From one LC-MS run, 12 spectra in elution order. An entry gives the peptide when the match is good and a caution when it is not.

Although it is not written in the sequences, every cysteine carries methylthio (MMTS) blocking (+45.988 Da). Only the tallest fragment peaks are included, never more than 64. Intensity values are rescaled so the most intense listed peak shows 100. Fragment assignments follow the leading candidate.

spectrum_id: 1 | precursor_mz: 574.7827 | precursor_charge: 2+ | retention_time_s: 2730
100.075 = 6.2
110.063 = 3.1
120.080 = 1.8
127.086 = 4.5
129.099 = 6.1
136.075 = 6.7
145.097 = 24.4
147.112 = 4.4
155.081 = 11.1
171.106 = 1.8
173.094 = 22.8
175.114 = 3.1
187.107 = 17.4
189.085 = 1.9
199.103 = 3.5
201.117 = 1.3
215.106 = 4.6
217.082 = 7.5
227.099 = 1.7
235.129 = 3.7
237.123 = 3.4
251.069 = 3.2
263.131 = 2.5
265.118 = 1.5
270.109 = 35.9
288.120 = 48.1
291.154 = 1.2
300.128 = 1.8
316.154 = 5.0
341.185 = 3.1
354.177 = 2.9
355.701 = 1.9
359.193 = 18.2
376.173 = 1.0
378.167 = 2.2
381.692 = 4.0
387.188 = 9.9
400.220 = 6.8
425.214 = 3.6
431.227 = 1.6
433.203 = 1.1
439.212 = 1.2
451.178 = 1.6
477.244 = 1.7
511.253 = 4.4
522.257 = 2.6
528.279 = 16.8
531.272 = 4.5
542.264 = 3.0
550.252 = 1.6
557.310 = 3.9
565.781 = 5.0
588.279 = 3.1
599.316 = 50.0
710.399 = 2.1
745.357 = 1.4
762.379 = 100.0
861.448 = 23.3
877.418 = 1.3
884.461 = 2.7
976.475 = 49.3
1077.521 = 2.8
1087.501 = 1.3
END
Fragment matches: 136.075: immonium Y, 145.097: a2, 147.112: y1, 155.081: b2-H2O, 173.094: b2, 217.082: int(TD), 270.109: b3-H2O, 288.120: b3, 359.193: a4, 378.167: int(DVY), 381.692: y7++, 387.188: b4, 400.220: y4, 431.227: y8++, 511.253: y5-NH3, 522.257: a5, 528.279: y5, 550.252: b5, 565.781: prec-H2O++, 599.316: y6, 745.357: y7-NH3, 762.379: y7, 861.448: y8, 976.475: y9, 1077.521: y10
Top hit: ATDVYAQN[Ammonia-loss]GVK
Assignment confidence: 65%
Other possibilities: ATDVYAQ[Ammonia-loss]NGVK - 5%
Localization is not certain.

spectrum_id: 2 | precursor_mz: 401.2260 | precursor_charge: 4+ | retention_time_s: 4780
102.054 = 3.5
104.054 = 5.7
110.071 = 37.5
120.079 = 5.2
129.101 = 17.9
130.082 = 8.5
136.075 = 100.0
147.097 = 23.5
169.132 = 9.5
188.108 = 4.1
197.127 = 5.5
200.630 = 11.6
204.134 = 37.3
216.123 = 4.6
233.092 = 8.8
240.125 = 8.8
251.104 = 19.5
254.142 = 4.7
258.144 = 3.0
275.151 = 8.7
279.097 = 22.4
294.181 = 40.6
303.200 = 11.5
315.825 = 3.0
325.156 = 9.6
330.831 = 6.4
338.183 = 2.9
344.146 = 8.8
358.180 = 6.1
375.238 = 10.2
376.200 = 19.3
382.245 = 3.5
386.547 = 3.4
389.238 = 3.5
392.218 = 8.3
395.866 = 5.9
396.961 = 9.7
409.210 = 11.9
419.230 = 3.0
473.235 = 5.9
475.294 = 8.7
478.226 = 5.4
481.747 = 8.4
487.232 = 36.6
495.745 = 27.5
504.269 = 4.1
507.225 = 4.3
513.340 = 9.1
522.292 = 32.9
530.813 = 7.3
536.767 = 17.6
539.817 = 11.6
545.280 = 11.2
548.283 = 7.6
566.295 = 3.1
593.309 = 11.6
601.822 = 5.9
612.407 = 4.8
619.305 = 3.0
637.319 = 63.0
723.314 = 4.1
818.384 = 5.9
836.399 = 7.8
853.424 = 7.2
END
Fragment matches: 102.054: immonium E, 104.054: immonium M, 110.071: immonium H, 129.101: y1-H2O, 188.108: b3-H2O++, 200.630: y4++, 204.134: y2, 275.151: b2-NH3, 303.200: y3, 330.831: b8+++, 338.183: int(SLH), 375.238: y7++, 376.200: b3-NH3, 382.245: y4-H2O, 475.294: y9++, 487.232: b8-NH3++, 495.745: b8++, 513.340: y5, 530.813: y10-H2O++, 536.767: b9-NH3++, 539.817: y10++, 545.280: b9++, 593.309: b10-NH3++, 601.822: b10++, 612.407: y6, 723.314: b6-NH3, 836.399: b7-NH3, 853.424: b7
Top hit: [Delta:H(2)C(2)]-KHTMESLHVIPVGK
Assignment confidence: 75%

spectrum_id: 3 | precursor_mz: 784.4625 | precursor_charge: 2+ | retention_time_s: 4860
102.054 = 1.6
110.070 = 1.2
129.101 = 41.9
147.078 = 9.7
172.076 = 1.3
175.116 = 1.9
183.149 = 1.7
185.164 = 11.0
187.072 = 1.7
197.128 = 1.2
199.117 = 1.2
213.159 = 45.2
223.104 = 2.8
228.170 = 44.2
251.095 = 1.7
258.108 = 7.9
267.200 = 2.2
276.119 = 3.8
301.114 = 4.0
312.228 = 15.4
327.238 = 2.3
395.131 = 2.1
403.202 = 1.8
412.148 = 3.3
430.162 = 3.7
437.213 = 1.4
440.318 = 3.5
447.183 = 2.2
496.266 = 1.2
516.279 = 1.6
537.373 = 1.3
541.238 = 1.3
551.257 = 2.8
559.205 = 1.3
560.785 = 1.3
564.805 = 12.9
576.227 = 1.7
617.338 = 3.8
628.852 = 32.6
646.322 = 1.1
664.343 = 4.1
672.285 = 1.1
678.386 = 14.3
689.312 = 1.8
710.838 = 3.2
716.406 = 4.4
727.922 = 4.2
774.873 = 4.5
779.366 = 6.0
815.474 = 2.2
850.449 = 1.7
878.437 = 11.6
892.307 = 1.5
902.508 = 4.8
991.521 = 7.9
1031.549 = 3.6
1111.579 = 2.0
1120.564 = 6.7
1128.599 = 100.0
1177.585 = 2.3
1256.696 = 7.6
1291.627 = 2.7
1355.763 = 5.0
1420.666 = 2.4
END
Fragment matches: 102.054: immonium E, 175.116: y1, 185.164: a2, 213.159: b2, 228.170: int(VK), 312.228: b3, 327.238: int(VVK), 403.202: y3, 440.318: b4, 537.373: b5, 564.805: y10++, 617.338: y5, 628.852: y11++, 678.386: y12++, 716.406: y6, 727.922: y13++, 815.474: y7, 902.508: y8, 1031.549: y9, 1111.579: y10-NH3, 1128.599: y10, 1256.696: y11, 1355.763: y12
Top hit: IVVKPESVVTLNNR
Assignment confidence: 75%

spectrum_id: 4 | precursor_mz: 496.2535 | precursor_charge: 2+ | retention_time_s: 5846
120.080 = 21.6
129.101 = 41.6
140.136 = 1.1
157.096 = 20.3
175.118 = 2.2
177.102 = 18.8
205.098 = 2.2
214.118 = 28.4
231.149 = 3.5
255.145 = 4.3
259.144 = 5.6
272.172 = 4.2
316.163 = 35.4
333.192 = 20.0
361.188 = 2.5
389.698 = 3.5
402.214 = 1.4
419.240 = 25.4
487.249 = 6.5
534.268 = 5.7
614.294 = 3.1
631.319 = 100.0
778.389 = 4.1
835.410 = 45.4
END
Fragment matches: 120.080: immonium F, 129.101: a2, 157.096: b2, 175.118: y1, 177.102: int(GF-CO), 205.098: int(GF), 214.118: b3, 255.145: y2-NH3, 272.172: y2, 316.163: y5++, 333.192: a4, 361.188: b4, 389.698: y6++, 402.214: y3-NH3, 419.240: y3, 487.249: prec-H2O++, 534.268: y4, 614.294: y5-NH3, 631.319: y5, 778.389: y6, 835.410: y7
Top hit: GVGFPDFPR
Assignment confidence: 99%

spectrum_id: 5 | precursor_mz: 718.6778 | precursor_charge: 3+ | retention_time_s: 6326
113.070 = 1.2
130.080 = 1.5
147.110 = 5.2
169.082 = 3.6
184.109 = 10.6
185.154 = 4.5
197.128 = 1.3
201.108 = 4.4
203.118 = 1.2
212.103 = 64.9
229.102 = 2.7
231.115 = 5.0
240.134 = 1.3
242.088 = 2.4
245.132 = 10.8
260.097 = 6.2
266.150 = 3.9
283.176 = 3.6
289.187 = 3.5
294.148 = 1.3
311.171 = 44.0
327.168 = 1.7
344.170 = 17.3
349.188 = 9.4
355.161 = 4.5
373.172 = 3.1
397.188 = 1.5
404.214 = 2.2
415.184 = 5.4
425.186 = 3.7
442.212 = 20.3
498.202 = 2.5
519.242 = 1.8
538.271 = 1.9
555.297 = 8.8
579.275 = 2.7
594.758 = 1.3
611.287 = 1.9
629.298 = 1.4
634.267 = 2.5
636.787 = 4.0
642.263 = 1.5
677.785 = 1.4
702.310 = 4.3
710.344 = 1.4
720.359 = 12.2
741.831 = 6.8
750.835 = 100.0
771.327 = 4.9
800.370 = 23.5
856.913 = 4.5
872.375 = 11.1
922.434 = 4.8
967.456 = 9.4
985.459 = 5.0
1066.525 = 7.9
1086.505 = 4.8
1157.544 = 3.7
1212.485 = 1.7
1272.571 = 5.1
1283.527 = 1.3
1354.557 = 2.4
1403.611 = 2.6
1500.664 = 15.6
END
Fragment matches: 147.110: y1, 184.109: a2, 197.128: int(VP), 212.103: b2, 229.102: int(PM), 231.115: int(VM), 245.132: int(ML), 283.176: a3, 289.187: y3, 294.148: b3-NH3, 311.171: b3, 404.214: y4, 425.186: b4-NH3, 442.212: b4, 519.242: y5, 538.271: b5-NH3, 555.297: b5, 579.275: y11++, 629.298: int(PMDATI), 634.267: y6, 636.787: y12++, 702.310: y13++, 741.831: y14-H2O++, 750.835: y14++, 771.327: y7, 800.370: y15++, 856.913: y16++, 872.375: y8, 922.434: y17++, 967.456: y9-H2O, 985.459: y9, 1086.505: y10, 1157.544: y11, 1272.571: y12, 1403.611: y13, 1500.664: y14
Top hit: [Delta:H(2)C(2)]-ANVMLVPMDATITHDDDAAK
Assignment confidence: 85%

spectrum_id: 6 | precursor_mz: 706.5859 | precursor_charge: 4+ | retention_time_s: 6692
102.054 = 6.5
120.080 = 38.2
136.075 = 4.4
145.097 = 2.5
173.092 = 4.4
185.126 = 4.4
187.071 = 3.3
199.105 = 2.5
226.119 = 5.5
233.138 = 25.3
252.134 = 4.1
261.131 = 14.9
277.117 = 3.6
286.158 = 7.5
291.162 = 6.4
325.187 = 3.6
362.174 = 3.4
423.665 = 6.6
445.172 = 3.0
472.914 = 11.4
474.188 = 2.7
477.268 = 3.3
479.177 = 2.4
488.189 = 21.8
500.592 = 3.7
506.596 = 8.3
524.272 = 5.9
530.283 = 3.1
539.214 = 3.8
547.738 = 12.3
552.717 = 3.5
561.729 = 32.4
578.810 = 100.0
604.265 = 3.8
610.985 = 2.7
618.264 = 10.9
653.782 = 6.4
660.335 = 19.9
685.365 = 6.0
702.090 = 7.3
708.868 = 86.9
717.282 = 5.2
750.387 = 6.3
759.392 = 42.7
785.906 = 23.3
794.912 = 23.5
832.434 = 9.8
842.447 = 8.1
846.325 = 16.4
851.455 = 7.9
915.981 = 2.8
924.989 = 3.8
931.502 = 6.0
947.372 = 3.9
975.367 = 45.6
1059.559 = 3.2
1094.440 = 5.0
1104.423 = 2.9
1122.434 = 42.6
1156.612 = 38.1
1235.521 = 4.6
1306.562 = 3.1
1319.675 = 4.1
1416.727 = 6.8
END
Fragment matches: 102.054: a1, 120.080: immonium F, 136.075: immonium Y, 145.097: int(AT-CO), 173.092: int(AT), 187.071: int(GE), 226.119: int(PQ), 277.117: int(EF), 325.187: int(PQV), 362.174: int(TPY), 423.665: b8++, 472.914: y13+++, 477.268: y5, 479.177: b9-H2O++, 488.189: b9++, 506.596: y14+++, 530.283: y10++, 552.717: b10-H2O++, 578.810: y11++, 618.264: b11++, 653.782: b12++, 660.335: y12++, 685.365: y7, 702.090: prec-H2O++++, 708.868: y13++, 717.282: b7, 750.387: y14-H2O++, 759.392: y14++, 785.906: y15-H2O++, 794.912: y15++, 832.434: y8, 842.447: y16-H2O++, 846.325: b8, 851.455: y16++, 915.981: y17-H2O++, 924.989: y17++, 931.502: y9, 947.372: a9, 975.367: b9, 1059.559: y10, 1094.440: a10, 1104.423: b10-H2O, 1122.434: b10, 1156.612: y11, 1235.521: b11, 1306.562: b12, 1319.675: y12, 1416.727: y13
Top hit: ERPAGCGEEFLATPYPQVFHASVGSK
Assignment confidence: 75%

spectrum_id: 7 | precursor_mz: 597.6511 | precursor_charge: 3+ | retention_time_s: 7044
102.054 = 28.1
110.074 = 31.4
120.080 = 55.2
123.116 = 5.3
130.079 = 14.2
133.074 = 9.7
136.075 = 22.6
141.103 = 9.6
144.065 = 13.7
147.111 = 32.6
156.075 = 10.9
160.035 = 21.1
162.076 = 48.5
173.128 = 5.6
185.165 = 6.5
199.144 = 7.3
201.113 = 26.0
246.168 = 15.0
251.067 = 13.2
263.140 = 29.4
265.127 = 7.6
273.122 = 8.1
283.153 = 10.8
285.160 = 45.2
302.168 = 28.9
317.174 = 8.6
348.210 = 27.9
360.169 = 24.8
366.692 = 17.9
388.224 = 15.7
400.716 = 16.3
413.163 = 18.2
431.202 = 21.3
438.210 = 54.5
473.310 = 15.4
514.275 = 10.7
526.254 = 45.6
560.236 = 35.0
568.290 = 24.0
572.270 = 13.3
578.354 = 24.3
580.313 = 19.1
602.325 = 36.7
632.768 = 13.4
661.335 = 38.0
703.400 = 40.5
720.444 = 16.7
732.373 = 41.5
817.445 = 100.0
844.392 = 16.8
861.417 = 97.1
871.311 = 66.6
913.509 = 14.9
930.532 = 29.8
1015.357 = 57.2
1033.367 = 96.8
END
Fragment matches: 102.054: immonium E, 120.080: immonium F, 147.111: y1, 285.160: b2-NH3, 366.692: b6++, 400.716: y7-NH3++, 473.310: y4, 560.236: int(PDFAE), 661.335: b5, 703.400: y6, 732.373: b6, 817.445: y7, 844.392: b7-NH3, 861.417: b7, 913.509: y8-NH3, 930.532: y8
Top hit: [Delta:H(2)C(2)]-FKPDFAEINTENIVK
Assignment confidence: 80%

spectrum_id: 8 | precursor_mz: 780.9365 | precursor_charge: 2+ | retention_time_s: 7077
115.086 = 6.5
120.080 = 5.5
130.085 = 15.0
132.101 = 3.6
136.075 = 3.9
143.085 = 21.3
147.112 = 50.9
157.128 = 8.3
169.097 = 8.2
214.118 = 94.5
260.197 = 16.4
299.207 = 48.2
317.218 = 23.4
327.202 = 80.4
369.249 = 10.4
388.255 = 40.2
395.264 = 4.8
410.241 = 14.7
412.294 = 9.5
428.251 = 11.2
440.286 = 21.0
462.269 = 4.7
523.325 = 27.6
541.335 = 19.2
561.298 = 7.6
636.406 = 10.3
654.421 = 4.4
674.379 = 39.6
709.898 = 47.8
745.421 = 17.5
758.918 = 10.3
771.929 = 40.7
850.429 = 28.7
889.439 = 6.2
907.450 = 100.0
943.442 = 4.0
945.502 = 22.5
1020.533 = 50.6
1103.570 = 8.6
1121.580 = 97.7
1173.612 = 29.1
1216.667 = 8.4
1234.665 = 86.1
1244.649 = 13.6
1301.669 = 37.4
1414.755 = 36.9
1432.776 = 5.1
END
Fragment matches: 115.086: a2, 130.085: y1-NH3, 147.112: y1, 214.118: b3, 260.197: y2, 299.207: y3-H2O, 317.218: y3, 327.202: b4, 369.249: int(AAIL), 388.255: y4, 412.294: a5, 440.286: b5, 523.325: b6-H2O, 541.335: b6, 561.298: y11++, 636.406: b7-H2O, 654.421: b7, 674.379: y13++, 709.898: y14++, 745.421: y15++, 771.929: prec-H2O++, 850.429: y8, 889.439: y9-H2O, 907.450: y9, 945.502: b10, 1020.533: y10, 1103.570: y11-H2O, 1121.580: y11, 1173.612: b12, 1234.665: y12, 1244.649: b13, 1301.669: b14, 1414.755: b15
Top hit: AAAILTLGPDVEAGLK + a sodium ion in place of a proton (+21.982 Da) (site open)
Assignment confidence: 90%

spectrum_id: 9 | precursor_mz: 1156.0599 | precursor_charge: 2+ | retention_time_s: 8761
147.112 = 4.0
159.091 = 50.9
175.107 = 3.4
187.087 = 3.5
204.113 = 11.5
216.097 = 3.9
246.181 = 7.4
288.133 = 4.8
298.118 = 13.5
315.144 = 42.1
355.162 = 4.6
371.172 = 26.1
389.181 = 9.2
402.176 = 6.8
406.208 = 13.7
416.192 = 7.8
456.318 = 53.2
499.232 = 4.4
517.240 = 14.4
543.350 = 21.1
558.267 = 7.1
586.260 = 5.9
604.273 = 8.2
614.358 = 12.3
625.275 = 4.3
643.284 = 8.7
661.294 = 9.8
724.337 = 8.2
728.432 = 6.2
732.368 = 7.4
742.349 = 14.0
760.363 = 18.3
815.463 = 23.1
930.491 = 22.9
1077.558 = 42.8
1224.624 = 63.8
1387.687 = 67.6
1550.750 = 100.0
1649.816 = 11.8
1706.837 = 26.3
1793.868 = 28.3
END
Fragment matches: 147.112: y1, 159.091: immonium W, 175.107: a2, 216.097: int(QS), 246.181: y2, 288.133: int(TW), 315.144: int(WQ), 371.172: b3-H2O, 389.181: b3, 402.176: int(WQS), 416.192: int(TWQ), 456.318: y4, 499.232: b4-H2O, 517.240: b4, 543.350: y5, 586.260: b5-H2O, 604.273: b5, 643.284: b6-H2O, 661.294: b6, 728.432: y7, 732.368: a7, 742.349: b7-H2O, 760.363: b7, 815.463: y8, 930.491: y9, 1077.558: y10, 1224.624: y11, 1387.687: y12, 1550.750: y13, 1649.816: y14, 1706.837: y15, 1793.868: y16
Top hit: TTWQSGVYYFFDSNASPLVK via the M+1 peak
Assignment confidence: 99%

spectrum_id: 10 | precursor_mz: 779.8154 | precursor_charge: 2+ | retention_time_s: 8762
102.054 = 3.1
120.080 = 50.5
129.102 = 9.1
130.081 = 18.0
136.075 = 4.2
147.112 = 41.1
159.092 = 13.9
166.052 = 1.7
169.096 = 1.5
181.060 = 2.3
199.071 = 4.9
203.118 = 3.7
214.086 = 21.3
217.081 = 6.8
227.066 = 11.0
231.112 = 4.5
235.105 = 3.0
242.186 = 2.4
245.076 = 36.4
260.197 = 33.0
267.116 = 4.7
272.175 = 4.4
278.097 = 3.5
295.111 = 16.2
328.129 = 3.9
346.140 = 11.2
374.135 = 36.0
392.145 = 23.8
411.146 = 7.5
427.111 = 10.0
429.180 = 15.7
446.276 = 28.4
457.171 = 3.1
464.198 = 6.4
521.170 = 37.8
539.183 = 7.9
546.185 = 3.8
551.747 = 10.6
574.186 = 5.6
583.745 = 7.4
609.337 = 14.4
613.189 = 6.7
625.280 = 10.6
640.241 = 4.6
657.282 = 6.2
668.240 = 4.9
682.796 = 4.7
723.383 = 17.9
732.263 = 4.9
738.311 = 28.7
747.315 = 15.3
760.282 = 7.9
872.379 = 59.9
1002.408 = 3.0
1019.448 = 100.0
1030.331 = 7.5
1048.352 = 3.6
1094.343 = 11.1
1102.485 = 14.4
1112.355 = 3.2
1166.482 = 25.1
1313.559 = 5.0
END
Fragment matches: 102.054: a1, 120.080: immonium F, 129.102: y1-H2O, 136.075: immonium Y, 147.112: y1, 159.092: immonium W, 217.081: a2, 227.066: b2-H2O, 242.186: y2-H2O, 245.076: b2, 260.197: y2, 267.116: int(FM[Oxidation]-CO), 295.111: int(FM[Oxidation]), 374.135: b3-H2O, 392.145: b3, 427.111: int(CNY), 446.276: y3, 521.170: b4-H2O, 539.183: b4, 551.747: y8-CH4SO++, 583.745: y8++, 609.337: y4, 613.189: int(CNYW), 625.280: y9-CH4SO++, 657.282: y9++, 668.240: b5-H2O, 723.383: y5, 747.315: prec-CH4SO++, 872.379: y6, 1019.448: y7, 1048.352: b8-CH4SO, 1094.343: b8-H2O, 1102.485: y8-CH4SO, 1112.355: b8, 1166.482: y8, 1313.559: y9
Top hit: EDFM[Oxidation]FCNYWIK via the M+1 peak
Assignment confidence: 99%

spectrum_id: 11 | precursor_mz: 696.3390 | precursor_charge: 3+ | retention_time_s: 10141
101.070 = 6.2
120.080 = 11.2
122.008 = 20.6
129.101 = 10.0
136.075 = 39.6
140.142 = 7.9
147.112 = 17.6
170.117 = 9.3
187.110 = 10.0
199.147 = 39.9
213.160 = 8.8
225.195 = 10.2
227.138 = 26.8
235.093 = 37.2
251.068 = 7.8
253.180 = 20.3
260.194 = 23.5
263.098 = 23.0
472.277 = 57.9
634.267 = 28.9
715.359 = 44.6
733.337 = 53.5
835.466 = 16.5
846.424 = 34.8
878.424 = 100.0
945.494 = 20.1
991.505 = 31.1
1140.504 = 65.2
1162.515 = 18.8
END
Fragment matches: 101.070: immonium Q, 129.101: y1-H2O, 136.075: immonium Y, 147.112: y1, 213.160: int(VL), 235.093: a2, 260.194: y2, 472.277: y4, 634.267: b6, 715.359: y6, 733.337: b7, 846.424: b8, 878.424: y7, 945.494: b9, 991.505: y8, 1140.504: y9
Top hit: ICTAQAVLVCLYDQPDLK via the M+2 peak
Assignment confidence: 99%

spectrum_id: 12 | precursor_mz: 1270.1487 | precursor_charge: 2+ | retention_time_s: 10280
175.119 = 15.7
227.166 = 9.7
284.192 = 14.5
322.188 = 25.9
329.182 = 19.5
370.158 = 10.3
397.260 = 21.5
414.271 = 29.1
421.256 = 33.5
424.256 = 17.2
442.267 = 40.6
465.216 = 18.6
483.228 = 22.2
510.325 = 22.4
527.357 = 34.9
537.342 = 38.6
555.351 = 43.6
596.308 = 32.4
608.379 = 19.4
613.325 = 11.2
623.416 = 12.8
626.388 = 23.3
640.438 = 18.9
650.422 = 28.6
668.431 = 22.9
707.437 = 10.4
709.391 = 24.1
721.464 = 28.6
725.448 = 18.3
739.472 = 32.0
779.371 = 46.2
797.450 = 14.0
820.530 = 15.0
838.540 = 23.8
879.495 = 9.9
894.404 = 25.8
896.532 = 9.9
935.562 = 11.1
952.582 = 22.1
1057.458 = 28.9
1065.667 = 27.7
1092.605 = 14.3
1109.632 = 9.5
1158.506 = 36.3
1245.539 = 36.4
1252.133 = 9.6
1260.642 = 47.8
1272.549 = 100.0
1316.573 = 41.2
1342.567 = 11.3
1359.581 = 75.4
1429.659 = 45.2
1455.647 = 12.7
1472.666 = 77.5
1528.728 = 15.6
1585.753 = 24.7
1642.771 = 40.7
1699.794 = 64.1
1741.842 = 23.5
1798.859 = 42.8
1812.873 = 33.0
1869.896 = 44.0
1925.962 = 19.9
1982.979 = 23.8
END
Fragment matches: 175.119: y1, 322.188: y2, 421.256: y3, 596.308: b6-NH3, 613.325: b6, 709.391: b7-NH3, 779.371: y6, 797.450: b8, 879.495: b9-NH3, 1057.458: y8, 1092.605: b11-NH3, 1109.632: b11, 1158.506: y9, 1245.539: y10, 1260.642: prec-H2O++, 1316.573: y11, 1429.659: y12, 1528.728: y13, 1642.771: y14, 1741.842: y15, 1812.873: y16, 1925.962: y17
Top hit: QGNSLLLAVNVLASTYDNEDVFR via the M+1 peak
Assignment confidence: 99%

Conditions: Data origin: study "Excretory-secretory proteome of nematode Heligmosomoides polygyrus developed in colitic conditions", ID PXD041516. The origin of the sample is Heligmosomoides polygyrus bakeri. L4 larvae collected 6 days post infection, cultured in vitro by sex; excretory-secretory proteins trypsin digested; LC-MS/MS on LTQ Orbitrap Elite (HCD); Mascot search against NCBInr Nematoda. Experimental condition: material: excretory-secretory products; time: L4 stage (6 days post infection). Enzyme: trypsin. Measurements were performed with LTQ Orbitrap Elite as the instrument.